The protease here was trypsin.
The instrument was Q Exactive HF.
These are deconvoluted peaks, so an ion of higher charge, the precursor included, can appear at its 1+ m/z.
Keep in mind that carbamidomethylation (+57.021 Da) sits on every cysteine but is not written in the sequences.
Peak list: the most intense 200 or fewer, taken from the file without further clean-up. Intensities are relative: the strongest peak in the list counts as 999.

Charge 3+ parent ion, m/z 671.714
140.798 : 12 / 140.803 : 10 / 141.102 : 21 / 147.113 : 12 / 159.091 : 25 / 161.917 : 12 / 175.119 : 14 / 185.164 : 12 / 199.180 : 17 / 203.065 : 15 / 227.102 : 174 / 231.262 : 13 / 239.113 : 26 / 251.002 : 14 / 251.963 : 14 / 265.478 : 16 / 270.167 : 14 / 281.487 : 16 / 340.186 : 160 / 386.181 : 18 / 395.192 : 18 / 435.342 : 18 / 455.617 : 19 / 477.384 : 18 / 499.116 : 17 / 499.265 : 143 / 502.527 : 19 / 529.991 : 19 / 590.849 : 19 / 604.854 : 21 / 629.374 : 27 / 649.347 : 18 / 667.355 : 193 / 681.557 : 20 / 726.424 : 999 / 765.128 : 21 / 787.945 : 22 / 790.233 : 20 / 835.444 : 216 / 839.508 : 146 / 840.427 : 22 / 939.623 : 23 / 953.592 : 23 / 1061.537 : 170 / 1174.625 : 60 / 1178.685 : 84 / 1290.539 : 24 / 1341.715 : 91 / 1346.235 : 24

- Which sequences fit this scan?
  {"HTFLPAPAPELLPANVIGR": 0.99}

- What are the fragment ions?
  175.119 (y1) | 629.374 (y6) | 726.424 (y7) | 839.508 (y8) | 1178.685 (y11) | 239.113 (b2) | 386.181 (b3) | 499.265 (b4) | 667.355 (b6) | 835.444 (b8) | 1061.537 (b10) | 1174.625 (b11) | 649.347 (b6-18) | 227.102 (PE internal) | 340.186 (PEL internal) | 395.192 (PAPE internal)

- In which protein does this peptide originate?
  tRNA-splicing endonuclease subunit Sen54 (Tsen54, Q8C2A2), residues 311 to 329.

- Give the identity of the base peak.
  At m/z 726.424 the ion is y7, which denotes the last 7 residues (PANVIGR), charge 1+.